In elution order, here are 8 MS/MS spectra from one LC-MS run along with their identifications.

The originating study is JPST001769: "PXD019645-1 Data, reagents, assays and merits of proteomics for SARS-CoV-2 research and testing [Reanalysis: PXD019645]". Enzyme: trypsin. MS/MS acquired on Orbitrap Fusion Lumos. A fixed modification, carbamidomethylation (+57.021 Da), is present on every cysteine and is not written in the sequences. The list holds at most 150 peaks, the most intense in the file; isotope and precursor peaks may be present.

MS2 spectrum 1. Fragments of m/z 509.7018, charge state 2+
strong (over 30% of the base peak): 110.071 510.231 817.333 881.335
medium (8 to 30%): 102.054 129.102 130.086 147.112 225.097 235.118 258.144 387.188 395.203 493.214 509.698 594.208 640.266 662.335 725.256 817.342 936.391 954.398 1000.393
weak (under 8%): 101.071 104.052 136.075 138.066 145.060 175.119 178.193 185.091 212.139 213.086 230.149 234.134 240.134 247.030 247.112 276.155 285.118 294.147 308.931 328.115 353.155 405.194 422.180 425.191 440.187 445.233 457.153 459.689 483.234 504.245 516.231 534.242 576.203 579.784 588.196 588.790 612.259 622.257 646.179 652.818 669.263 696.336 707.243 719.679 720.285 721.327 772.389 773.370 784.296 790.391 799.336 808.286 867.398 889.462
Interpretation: HPDDEMM[Oxidation]K
Match probability: 99%
Mass error: -0.5 ppm
Bonds covered: 6 of 7
Neutral mass: 1017.389 Da
Annotation: [(102.05, "imm E"), (104.05, "imm M"), (110.07, "imm H"), (129.10, "y1-H2O"), (130.09, "y1-NH3"), (147.11, "y1"), (230.15, "y2-CH4SO"), (235.12, "b2"), (294.15, "y2"), (328.12, "int. PDD"), (425.19, "y3"), (457.15, "int. PDDE"), (509.70, "prec²⁺"), (576.20, "b5-H2O"), (588.20, "int. PDDEM"), (594.21, "b5"), (669.26, "y5"), (707.24, "b6-H2O"), (720.29, "y6-CH4SO"), (725.26, "b6"), (784.30, "y6"), (808.29, "b7-CH4SO"), (817.33, "y7-CH4SO"), (881.34, "y7")]

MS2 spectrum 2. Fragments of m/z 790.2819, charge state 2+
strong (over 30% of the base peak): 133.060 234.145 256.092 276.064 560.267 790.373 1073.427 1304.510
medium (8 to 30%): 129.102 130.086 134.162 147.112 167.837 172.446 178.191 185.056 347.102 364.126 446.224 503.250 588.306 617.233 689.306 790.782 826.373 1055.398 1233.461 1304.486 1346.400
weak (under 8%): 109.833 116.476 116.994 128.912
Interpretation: DCACSCHEGGPDSK
Match probability: 99%
Mass error: -0.3 ppm
Bonds covered: 10 of 13
Neutral mass: 1578.549 Da
Annotation: [(129.10, "y1-H2O"), (130.09, "y1-NH3"), (147.11, "y1"), (234.15, "y2"), (276.06, "b2"), (347.10, "b3"), (446.22, "y4"), (503.25, "y5"), (560.27, "y6"), (617.23, "y11²⁺"), (689.31, "y7"), (826.37, "y8"), (1073.43, "y10"), (1233.46, "y11"), (1304.51, "y12")]

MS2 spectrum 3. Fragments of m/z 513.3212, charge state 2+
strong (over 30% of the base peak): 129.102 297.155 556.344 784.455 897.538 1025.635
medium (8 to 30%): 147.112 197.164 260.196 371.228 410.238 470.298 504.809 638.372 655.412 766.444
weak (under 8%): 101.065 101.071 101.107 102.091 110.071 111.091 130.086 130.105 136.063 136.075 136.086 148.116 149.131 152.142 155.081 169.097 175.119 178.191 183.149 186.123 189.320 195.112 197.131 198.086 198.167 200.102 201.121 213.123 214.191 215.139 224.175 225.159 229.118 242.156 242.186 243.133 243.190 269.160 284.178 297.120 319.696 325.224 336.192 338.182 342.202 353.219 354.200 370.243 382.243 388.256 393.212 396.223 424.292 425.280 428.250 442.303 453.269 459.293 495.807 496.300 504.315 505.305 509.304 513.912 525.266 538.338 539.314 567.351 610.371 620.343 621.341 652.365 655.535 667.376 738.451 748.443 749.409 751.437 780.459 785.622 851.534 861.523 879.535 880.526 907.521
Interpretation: KIEVPAQLK
Match probability: 99%
Mass error: -0.2 ppm
Bonds covered: 8 of 8
Neutral mass: 1024.628 Da
Annotation: [(101.07, "imm Q"), (101.11, "a1"), (129.10, "y1-H2O"), (130.09, "y1-NH3"), (130.11, "y1-H2O M+1"), (147.11, "y1"), (148.12, "y1 M+1"), (169.10, "int. PA"), (200.10, "int. AQ"), (201.12, "int. EV-CO"), (214.19, "a2"), (215.14, "int. IE-CO"), (224.18, "b2-H2O"), (225.16, "b2-NH3"), (229.12, "int. EV"), (242.19, "b2"), (243.13, "int. IE"), (243.19, "b2 M+1"), (260.20, "y2"), (284.18, "b5²⁺"), (297.16, "int. PAQ"), (319.70, "b6²⁺"), (342.20, "int. IEV"), (353.22, "b3-H2O"), (354.20, "b3-NH3"), (370.24, "y3-H2O"), (371.23, "b3"), (388.26, "y3"), (396.22, "int. VPAQ"), (410.24, "int. PAQL"), (442.30, "a4"), (453.27, "b4-NH3"), (459.29, "y4"), (470.30, "b4"), (504.32, "prec-H2O²⁺"), (504.81, "prec-NH3²⁺"), (539.31, "y5-NH3"), (556.34, "y5"), (567.35, "b5"), (655.41, "y6"), (738.45, "a7"), (766.44, "b7"), (784.46, "y7"), (851.53, "a8"), (861.52, "b8-H2O"), (879.54, "b8"), (897.54, "y8"), (1025.64, "prec")]

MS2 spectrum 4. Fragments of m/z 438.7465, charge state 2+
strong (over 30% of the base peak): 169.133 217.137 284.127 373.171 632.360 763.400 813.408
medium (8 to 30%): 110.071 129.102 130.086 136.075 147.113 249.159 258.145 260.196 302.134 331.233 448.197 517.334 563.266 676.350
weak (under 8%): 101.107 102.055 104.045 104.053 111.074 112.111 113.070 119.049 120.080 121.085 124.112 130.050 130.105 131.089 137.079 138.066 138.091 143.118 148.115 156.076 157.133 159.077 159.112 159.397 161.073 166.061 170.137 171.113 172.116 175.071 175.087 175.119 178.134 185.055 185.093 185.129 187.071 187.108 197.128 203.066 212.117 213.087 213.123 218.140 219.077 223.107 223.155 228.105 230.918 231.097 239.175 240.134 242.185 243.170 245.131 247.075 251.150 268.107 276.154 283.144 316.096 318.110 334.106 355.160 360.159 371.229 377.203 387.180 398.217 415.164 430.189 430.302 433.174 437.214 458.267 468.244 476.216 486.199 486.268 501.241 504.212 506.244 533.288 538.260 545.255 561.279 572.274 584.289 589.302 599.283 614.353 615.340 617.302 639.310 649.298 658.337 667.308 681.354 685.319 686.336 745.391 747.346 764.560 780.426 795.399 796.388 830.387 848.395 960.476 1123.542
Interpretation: LMDSVALK
Match probability: 99%
Mass error: -0.2 ppm
Bonds covered: 7 of 7
Neutral mass: 875.478 Da
Annotation: [(101.11, "imm K"), (104.05, "imm M"), (129.10, "y1-H2O"), (130.09, "y1-NH3"), (130.11, "y1-H2O M+1"), (131.09, "y1-NH3 M+1"), (147.11, "y1"), (148.12, "y1 M+1"), (217.14, "a2"), (218.14, "a2 M+1"), (240.13, "int. SVA-H2O"), (242.19, "y2-H2O"), (243.17, "y2-NH3"), (245.13, "b2"), (258.15, "int. SVA"), (260.20, "y2"), (302.13, "int. DSV"), (316.10, "int. MDS-H2O"), (331.23, "y3"), (334.11, "int. MDS"), (360.16, "b3"), (371.23, "int. SVAL"), (373.17, "int. DSVA"), (430.30, "y4"), (433.17, "int. MDSV"), (517.33, "y5"), (589.30, "a6"), (599.28, "b6-H2O"), (614.35, "y6-H2O"), (617.30, "b6"), (632.36, "y6"), (745.39, "y7-H2O"), (763.40, "y7")]

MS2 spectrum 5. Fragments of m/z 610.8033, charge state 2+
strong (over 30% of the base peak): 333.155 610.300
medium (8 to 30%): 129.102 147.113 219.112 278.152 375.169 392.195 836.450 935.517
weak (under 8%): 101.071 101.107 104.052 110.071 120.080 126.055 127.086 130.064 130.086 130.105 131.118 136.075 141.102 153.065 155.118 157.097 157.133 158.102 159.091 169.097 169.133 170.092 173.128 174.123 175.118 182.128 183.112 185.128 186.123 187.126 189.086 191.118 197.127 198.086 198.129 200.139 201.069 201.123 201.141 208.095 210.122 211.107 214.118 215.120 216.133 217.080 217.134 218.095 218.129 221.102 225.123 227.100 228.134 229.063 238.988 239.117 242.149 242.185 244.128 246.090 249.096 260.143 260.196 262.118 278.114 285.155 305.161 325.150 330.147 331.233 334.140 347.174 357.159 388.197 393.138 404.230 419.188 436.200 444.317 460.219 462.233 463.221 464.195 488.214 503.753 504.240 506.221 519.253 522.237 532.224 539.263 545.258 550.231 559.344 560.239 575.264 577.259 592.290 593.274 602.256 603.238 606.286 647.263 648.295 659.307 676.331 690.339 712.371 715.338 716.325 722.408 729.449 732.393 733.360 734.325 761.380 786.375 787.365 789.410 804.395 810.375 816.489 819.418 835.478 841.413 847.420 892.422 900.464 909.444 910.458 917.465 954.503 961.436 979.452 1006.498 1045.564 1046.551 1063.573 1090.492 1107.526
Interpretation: IQSMIEDAWK
Match probability: 90%
Mass error: +1.1 ppm
Bonds covered: 7 of 9
Neutral mass: 1219.592 Da
Annotation: [(101.07, "imm Q"), (101.11, "imm K"), (104.05, "imm M"), (129.10, "y1-H2O"), (130.09, "y1-NH3"), (130.11, "y1-H2O M+1"), (147.11, "y1"), (159.09, "imm W"), (225.12, "b2-NH3"), (242.15, "b2"), (404.23, "y3"), (460.22, "b4"), (519.25, "y4"), (545.26, "y9-H2O²⁺"), (648.30, "y5"), (761.38, "y6"), (892.42, "y7"), (961.44, "y8-H2O"), (979.45, "y8"), (1090.49, "y9-NH3")]

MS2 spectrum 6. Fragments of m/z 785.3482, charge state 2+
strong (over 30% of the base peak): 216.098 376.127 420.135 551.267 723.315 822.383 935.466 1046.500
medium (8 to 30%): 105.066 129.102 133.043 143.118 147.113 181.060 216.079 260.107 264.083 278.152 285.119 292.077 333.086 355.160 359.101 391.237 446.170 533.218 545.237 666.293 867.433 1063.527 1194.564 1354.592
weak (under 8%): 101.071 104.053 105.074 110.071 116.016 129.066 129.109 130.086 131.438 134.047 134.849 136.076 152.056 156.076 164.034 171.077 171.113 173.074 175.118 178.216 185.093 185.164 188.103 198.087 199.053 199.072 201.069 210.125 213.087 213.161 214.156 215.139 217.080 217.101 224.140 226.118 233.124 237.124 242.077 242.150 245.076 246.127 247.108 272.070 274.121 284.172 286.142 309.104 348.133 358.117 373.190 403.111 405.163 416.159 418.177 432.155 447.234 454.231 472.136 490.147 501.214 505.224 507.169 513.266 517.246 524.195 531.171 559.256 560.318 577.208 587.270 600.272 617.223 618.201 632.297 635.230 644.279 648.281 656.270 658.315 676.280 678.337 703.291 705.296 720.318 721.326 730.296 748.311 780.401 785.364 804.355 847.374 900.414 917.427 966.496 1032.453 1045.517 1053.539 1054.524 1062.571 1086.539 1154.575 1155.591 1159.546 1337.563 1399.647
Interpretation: SQCMQLVGDCLMK
Match probability: 99%
Mass error: -0.1 ppm
Bonds covered: 11 of 12
Neutral mass: 1568.682 Da
Annotation: [(101.07, "imm Q"), (104.05, "imm M"), (129.10, "y1-H2O"), (130.09, "y1-NH3"), (133.04, "imm C(cam)"), (134.05, "imm C(cam) M+1"), (147.11, "y1"), (185.16, "int. LV-CO"), (188.10, "a2"), (198.09, "b2-H2O"), (199.07, "b2-NH3"), (213.16, "int. LV"), (214.16, "int. QL-CO"), (216.10, "b2"), (217.10, "b2 M+1"), (242.15, "int. QL"), (246.13, "int. CL-CO"), (260.11, "int. MQ"), (264.08, "int. CM-CO"), (274.12, "int. CL"), (278.15, "y2"), (292.08, "int. CM"), (333.09, "int. GDC"), (348.13, "a3"), (358.12, "b3-H2O"), (359.10, "b3-NH3"), (373.19, "int. MQL"), (376.13, "b3"), (391.24, "y3"), (405.16, "int. CLM"), (420.14, "int. QCM"), (432.16, "int. VGDC"), (446.17, "int. GDCL"), (507.17, "b4"), (533.22, "int. CMQL"), (551.27, "y4"), (618.20, "b5-NH3"), (635.23, "b5"), (648.28, "y5-H2O"), (666.29, "y5"), (720.32, "a6"), (723.32, "y6"), (730.30, "b6-H2O"), (748.31, "b6"), (822.38, "y7"), (847.37, "b7"), (935.47, "y8"), (1045.52, "y9-H2O"), (1046.50, "y9-NH3"), (1063.53, "y9"), (1194.56, "y10"), (1337.56, "y11-NH3"), (1354.59, "y11")]

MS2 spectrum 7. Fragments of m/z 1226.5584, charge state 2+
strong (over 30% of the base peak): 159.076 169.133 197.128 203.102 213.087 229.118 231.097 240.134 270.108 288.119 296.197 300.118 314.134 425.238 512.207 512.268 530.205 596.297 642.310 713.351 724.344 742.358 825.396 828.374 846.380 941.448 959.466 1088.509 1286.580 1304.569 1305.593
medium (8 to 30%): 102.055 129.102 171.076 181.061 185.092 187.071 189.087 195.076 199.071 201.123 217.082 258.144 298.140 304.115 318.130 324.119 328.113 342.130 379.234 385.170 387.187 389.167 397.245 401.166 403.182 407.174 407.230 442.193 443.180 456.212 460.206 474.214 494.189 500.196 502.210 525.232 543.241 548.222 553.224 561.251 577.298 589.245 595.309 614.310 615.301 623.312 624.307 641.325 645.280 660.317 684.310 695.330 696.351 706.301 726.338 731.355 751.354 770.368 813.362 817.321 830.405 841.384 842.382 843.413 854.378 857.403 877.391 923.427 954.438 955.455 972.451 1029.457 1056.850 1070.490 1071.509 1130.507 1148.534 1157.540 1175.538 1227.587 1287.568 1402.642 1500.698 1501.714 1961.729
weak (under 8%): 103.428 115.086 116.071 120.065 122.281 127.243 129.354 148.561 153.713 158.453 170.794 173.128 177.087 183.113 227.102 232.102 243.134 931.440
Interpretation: EKSDTVADIESEPVVESTETEGT
Match probability: 99%
Mass error: -0.1 ppm
Bonds covered: 14 of 22
Neutral mass: 2451.102 Da
Annotation: [(102.06, "a1"), (120.07, "y1"), (159.08, "y2-H2O"), (177.09, "y2"), (240.13, "b2-H2O"), (258.14, "b2"), (288.12, "y3-H2O"), (296.20, "int. PVV"), (300.12, "int. EST-H2O"), (304.12, "int. SDT"), (314.13, "int. SEP"), (318.13, "int. EST"), (387.19, "int. DTVA"), (389.17, "y4-H2O"), (403.18, "int. SDTV"), (407.17, "y4"), (425.24, "int. EPVV"), (442.19, "b4-H2O"), (443.18, "b4-NH3"), (460.21, "b4"), (512.27, "int. PVVES"), (543.24, "b5-H2O"), (561.25, "b5"), (642.31, "b6-H2O"), (660.32, "b6"), (713.35, "b7-H2O"), (731.36, "b7"), (828.37, "b8-H2O"), (846.38, "b8"), (941.45, "b9-H2O"), (959.47, "b9"), (1070.49, "b10-H2O"), (1088.51, "b10"), (1130.51, "y11-H2O"), (1148.53, "y11"), (1157.54, "b11-H2O"), (1175.54, "b11"), (1286.58, "b12-H2O"), (1287.57, "b12-NH3"), (1304.57, "b12"), (1500.70, "b14"), (1501.71, "b14 M+1")]

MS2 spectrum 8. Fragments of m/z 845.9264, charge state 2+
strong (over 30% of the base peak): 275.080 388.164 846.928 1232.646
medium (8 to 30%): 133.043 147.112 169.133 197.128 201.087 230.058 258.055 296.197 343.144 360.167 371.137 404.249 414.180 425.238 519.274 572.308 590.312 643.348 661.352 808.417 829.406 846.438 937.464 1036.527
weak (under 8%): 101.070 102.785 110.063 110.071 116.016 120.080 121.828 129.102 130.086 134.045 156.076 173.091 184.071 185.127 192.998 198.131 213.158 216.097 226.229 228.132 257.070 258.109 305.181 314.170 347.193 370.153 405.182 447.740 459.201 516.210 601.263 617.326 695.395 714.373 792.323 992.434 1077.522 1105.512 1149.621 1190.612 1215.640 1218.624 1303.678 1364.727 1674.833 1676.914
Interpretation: CNLAPVVEFAADVGTK
Match probability: 99%
Mass error: -0.8 ppm
Bonds covered: 12 of 15
Neutral mass: 1689.838 Da
Annotation: [(120.08, "imm F"), (129.10, "y1-H2O"), (130.09, "y1-NH3"), (133.04, "a1"), (134.05, "a1 M+1"), (147.11, "y1"), (169.13, "int. PV-CO"), (185.13, "int. LA"), (197.13, "int. PV"), (198.13, "int. PV M+1"), (228.13, "int. NL"), (257.07, "b2-H2O"), (258.06, "b2-NH3"), (258.11, "int. AAD"), (275.08, "b2"), (296.20, "int. PVV"), (305.18, "y3"), (360.17, "a3"), (370.15, "b3-H2O"), (371.14, "b3-NH3"), (388.16, "b3"), (404.25, "y4"), (425.24, "int. PVVE"), (459.20, "b4"), (519.27, "y5"), (572.31, "y6-H2O"), (590.31, "y6"), (661.35, "y7"), (808.42, "y8"), (937.46, "y9"), (1036.53, "y10"), (1232.65, "y12"), (1303.68, "y13")]